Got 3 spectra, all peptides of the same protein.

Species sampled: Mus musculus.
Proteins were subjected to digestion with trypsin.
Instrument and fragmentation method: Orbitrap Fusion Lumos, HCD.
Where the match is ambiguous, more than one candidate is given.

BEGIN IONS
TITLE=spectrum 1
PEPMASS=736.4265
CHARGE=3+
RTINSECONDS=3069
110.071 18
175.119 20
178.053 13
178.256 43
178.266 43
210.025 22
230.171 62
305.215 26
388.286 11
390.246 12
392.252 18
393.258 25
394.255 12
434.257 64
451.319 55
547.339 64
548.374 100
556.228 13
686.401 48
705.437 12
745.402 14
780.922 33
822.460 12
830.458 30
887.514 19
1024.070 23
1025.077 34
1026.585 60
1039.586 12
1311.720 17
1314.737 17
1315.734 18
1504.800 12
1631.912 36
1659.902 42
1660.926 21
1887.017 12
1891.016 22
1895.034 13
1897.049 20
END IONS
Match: (tmtpro)-EIPPERFNTTAVPK(tmtpro), probability 99%
Peak labels: intact tag 305.215; b1+ 434.257; y1+ 451.319; b2+ 547.339; y2+ 548.374; b10++ 745.402; b11++ 780.922; y12-NH3++ 822.460; b12++ 830.458; y13++ 887.514; b6+ 1026.585; a12+ 1631.912; b12+ 1659.902; y12+ 1660.926

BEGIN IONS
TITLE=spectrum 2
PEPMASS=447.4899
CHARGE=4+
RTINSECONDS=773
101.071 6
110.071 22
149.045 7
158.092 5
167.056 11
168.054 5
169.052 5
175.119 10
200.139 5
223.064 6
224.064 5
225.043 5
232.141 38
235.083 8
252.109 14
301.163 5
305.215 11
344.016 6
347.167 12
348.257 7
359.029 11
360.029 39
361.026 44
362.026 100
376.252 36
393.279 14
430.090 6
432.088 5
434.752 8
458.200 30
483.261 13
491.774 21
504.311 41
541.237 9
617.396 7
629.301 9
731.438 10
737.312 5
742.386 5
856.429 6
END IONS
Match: (tmtpro)-AQINHNIAM(ox)QNGR, probability 99%
Peak labels: immonium Q 101.071; immonium H 110.071; y1-NH3+ 158.092; y1+ 175.119; y2+ 232.141; intact tag 305.215; a1+ 348.257; b1+ 376.252; b5++ 434.752; b6-NH3++ 483.261; b6++ 491.774; b2+ 504.311; b3+ 617.396; b4+ 731.438

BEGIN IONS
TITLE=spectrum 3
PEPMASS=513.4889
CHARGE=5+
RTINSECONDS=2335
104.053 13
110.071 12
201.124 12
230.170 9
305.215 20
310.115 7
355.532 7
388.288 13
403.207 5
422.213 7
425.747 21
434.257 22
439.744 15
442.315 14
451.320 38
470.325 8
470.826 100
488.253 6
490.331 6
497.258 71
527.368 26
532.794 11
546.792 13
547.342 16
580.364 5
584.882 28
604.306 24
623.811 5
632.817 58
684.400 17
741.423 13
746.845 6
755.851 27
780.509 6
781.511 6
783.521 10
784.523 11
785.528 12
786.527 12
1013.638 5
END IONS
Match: (tmtpro)-EIHGHDVDGMDLGK(tmtpro)K(tmtpro), probability 99%
Peak labels: immonium M 104.053; immonium H 110.071; intact tag 305.215; internal GHD 310.115; b8+++ 403.207; b9+++ 422.213; b1+ 434.257; b5++ 439.744; y2++ 442.315; y1+ 451.320; y3++ 470.826; b6-H2O++ 488.253; internal GK(tmtpro) 490.331; b6++ 497.258; y4++ 527.368; b7++ 546.792; b2+ 547.342; y5++ 584.882; b8++ 604.306; b9-H2O++ 623.811; b9++ 632.817; b3+ 684.400; b4+ 741.423; b11-H2O++ 746.845; b11++ 755.851

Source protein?
Myozenin-2 (Myoz2, Q9JJW5).

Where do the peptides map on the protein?
EIHGHDVDGMDLGKK (21-35), AQINHNIAMQNGR (79-91), EIPPERFNTTAVPK (133-146).

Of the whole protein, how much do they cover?
They cover 42 of 264 residues (16%).